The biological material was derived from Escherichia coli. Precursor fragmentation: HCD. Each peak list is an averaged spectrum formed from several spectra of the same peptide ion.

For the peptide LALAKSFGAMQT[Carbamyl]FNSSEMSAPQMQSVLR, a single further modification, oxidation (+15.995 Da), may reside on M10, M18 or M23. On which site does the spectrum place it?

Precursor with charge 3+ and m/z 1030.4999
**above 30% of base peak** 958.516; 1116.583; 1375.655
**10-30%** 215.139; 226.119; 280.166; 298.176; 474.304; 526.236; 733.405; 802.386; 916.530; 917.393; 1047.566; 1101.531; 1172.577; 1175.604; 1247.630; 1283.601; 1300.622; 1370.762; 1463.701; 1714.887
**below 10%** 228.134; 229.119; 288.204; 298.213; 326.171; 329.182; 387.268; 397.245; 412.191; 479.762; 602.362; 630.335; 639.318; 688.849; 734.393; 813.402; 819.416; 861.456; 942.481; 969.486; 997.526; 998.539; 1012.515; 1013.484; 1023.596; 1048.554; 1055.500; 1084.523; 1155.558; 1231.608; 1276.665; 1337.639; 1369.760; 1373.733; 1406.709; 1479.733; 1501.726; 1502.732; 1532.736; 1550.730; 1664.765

The modified residue is M10: LALAKSFGAM[Oxidation]QT[Carbamyl]FNSSEMSAPQMQSVLR. Take y11 at 1247.630, y13 at 1463.701 and y14 at 1550.730: this evidence fits M10 and not M18. Ion(s) y8 at 958.516, y10 at 1116.583 and y11 at 1247.630: match for M10, no match for M23.

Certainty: 99%
Identified fragments:
* 288.204 = y2
* 298.213 = b3
* 387.268 = y3
* 474.304 = y4
* 479.762 = y8^2
* 602.362 = y5
* 733.405 = y6
* 861.456 = y7
* 958.516 = y8
* 1012.515 = y9-NH3
* 1116.583 = y10
* 1247.630 = y11
* 1463.701 = y13
* 1532.736 = y14-H2O
* 1550.730 = y14
* 1664.765 = y15